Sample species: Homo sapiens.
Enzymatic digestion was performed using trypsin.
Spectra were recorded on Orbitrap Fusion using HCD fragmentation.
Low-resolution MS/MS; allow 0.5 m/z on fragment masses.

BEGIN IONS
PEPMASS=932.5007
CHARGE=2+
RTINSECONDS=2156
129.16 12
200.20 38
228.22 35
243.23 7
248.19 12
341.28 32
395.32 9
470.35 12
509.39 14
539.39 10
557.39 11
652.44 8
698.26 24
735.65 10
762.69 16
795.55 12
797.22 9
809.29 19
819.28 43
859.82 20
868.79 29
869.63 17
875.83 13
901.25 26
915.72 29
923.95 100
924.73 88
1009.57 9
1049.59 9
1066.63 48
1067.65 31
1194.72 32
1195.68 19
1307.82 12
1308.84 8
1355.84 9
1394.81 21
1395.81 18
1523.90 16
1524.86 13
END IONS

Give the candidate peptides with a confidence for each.
NLLESLKGNRTENFTK - firm

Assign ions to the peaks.
129.16 y1-H2O | 200.20 a2 | 228.22 b2 | 248.19 y2 | 341.28 b3 | 395.32 y3 | 470.35 b4 | 509.39 y4 | 539.39 b5-H2O | 557.39 b5 | 652.44 b6-H2O | 698.26 y12++ | 735.65 b13++ | 762.69 y13++ | 809.29 b14++ | 819.28 y14++ | 859.82 b15++ | 875.83 y15++ | 923.95 prec-H2O++ | 1009.57 y8 | 1049.59 y9-NH3 | 1066.63 y9 | 1067.65 y9 isotope | 1194.72 y10 | 1195.68 y10 isotope | 1307.82 y11 | 1308.84 y11 isotope | 1355.84 b12 | 1394.81 y12 | 1395.81 y12 isotope | 1523.90 y13 | 1524.86 y13 isotope

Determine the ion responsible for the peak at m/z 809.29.
Identity of m/z 809.29: b14++ - the first 14 residues (NLLESLKGNRTENF), charge 2+.

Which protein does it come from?
Poly(A) RNA polymerase, mitochondrial (MTPAP, Q9NVV4), residues 556 to 571.

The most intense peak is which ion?
m/z 923.95: prec-H2O++, the whole peptide after loss of water.

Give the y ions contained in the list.
y2, y3, y4, y8, y9, y10, y11, y12, y13, y14 and y15.